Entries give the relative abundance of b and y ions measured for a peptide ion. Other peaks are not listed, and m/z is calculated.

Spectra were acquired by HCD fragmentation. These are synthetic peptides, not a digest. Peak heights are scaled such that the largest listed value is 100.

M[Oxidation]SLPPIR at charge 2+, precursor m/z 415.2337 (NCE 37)
<pre>
  mz: 175.119, int: 35 y1
  mz: 235.075, int: 23 b2
  mz: 241.658, int: 18 y4^2+
  mz: 288.203, int: 4 y2
  mz: 348.159, int: 8 b3
  mz: 385.256, int: 32 y3
  mz: 482.309, int: 100 y4
  mz: 595.393, int: 12 y5
  mz: 682.425, int: 8 y6
</pre>

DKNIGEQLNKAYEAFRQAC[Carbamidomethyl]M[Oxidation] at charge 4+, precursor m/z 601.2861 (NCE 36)
<pre>
  mz: 166.053, int: 100 y1
  mz: 244.129, int: 32 b2
  mz: 326.084, int: 30 y2
  mz: 329.164, int: 3 b6^2+
  mz: 341.144, int: 8 y5^2+
  mz: 358.172, int: 24 b3
  mz: 393.193, int: 2 b7^2+
  mz: 397.121, int: 2 y3
  mz: 414.678, int: 1 y6^2+
  mz: 471.256, int: 14 b4
  mz: 528.278, int: 5 b5
  mz: 570.804, int: 1 b10^2+
  mz: 606.323, int: 12 b11^2+
  mz: 626.655, int: 4 b16^3+
  mz: 657.320, int: 8 b6
  mz: 669.341, int: 10 b17^3+
  mz: 681.281, int: 5 y5
  mz: 687.854, int: 5 b12^2+
  mz: 693.020, int: 14 b18^3+
  mz: 746.364, int: 2 b19^3+
  mz: 752.376, int: 4 b13^2+
  mz: 785.379, int: 5 b7
  mz: 787.894, int: 2 b14^2+
  mz: 828.349, int: 7 y6
  mz: 861.428, int: 2 b15^2+
  mz: 898.463, int: 3 b8
  mz: 899.386, int: 4 y7
  mz: 939.479, int: 2 b16^2+
  mz: 966.441, int: 2 y16^2+
  mz: 1003.508, int: 1 b17^2+
  mz: 1028.429, int: 2 y8
  mz: 1039.027, int: 2 b18^2+
</pre>

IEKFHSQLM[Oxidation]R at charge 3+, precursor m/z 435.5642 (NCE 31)
<pre>
  mz: 175.119, int: 30 y1
  mz: 243.134, int: 34 b2
  mz: 322.154, int: 7 y2
  mz: 328.182, int: 7 b5^2+
  mz: 394.198, int: 76 y6^2+
  mz: 435.238, int: 29 y3
  mz: 435.727, int: 47 b7^2+
  mz: 467.732, int: 46 y7^2+
  mz: 531.779, int: 97 y8^2+
  mz: 563.297, int: 24 y4
  mz: 596.301, int: 100 y9^2+
  mz: 650.329, int: 100 y5
  mz: 655.356, int: 3 b5
  mz: 787.388, int: 56 y6
  mz: 870.447, int: 79 b7
  mz: 934.456, int: 40 y7
</pre>

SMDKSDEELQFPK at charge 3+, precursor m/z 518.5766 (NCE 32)
<pre>
  mz: 147.113, int: 20 y1
  mz: 219.080, int: 20 b2
  mz: 244.166, int: 100 y2
  mz: 316.692, int: 4 y5^2+
  mz: 332.634, int: 2 b6^2+
  mz: 334.107, int: 4 b3
  mz: 391.234, int: 49 y3
  mz: 397.155, int: 2 b7^2+
  mz: 461.677, int: 3 b8^2+
  mz: 462.202, int: 4 b4
  mz: 519.293, int: 41 y4
  mz: 549.234, int: 3 b5
  mz: 610.812, int: 15 y10^2+
  mz: 632.377, int: 40 y5
  mz: 664.261, int: 13 b6
  mz: 668.325, int: 58 y11^2+
  mz: 733.845, int: 13 y12^2+
  mz: 761.419, int: 22 y6
  mz: 793.303, int: 17 b7
  mz: 890.462, int: 9 y7
  mz: 922.346, int: 20 b8
  mz: 1005.489, int: 10 y8
  mz: 1035.430, int: 3 b9
  mz: 1092.521, int: 31 y9
</pre>

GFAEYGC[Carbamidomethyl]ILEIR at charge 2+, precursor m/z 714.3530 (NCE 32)
<pre>
  mz: 175.119, int: 18 y1
  mz: 205.097, int: 51 b2
  mz: 276.134, int: 32 b3
  mz: 288.203, int: 17 y2
  mz: 402.226, int: 2 y6^2+
  mz: 405.177, int: 11 b4
  mz: 417.246, int: 16 y3
  mz: 512.268, int: 3 y8^2+
  mz: 530.330, int: 26 y4
  mz: 643.414, int: 17 y5
  mz: 803.444, int: 20 y6
  mz: 860.466, int: 100 y7
  mz: 1023.529, int: 85 y8
  mz: 1152.572, int: 33 y9
  mz: 1223.609, int: 21 y10
</pre>